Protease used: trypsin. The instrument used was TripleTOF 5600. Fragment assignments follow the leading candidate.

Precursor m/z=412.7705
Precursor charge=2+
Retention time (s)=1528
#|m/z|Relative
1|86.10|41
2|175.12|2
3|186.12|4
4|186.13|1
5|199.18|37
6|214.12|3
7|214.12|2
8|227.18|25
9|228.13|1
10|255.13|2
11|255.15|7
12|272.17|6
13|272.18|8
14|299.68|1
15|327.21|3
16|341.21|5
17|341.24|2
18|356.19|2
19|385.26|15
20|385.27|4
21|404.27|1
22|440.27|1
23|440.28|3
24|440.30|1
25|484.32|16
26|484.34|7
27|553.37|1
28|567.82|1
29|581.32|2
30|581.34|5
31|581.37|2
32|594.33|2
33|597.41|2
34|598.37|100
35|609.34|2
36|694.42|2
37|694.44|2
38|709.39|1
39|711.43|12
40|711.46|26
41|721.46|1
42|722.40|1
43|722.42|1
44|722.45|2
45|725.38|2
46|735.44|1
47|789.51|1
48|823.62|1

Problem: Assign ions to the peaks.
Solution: 86.10 imm(L/I) | 175.12 y1 | 186.12 internal NV-CO | 199.18 a2 | 214.12 internal NV | 227.18 b2 | 255.15 y2-NH3 | 272.17 y2 | 299.68 y5(2+) | 341.21 b3 | 385.26 y3 | 440.28 b4 | 484.32 y4 | 553.37 b5 | 581.34 y5-NH3 | 598.37 y5 | 694.42 y6-NH3 | 711.46 y6

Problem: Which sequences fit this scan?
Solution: ILNVLPR
ID confidence: secure

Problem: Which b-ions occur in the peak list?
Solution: b2, b3, b4 and b5.

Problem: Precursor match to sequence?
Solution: Error in ppm: -1.8 (calculated m/z 412.7713).

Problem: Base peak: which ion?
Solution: Identity of m/z 598.37: y5 - the last 5 residues (NVLPR), charge 1+.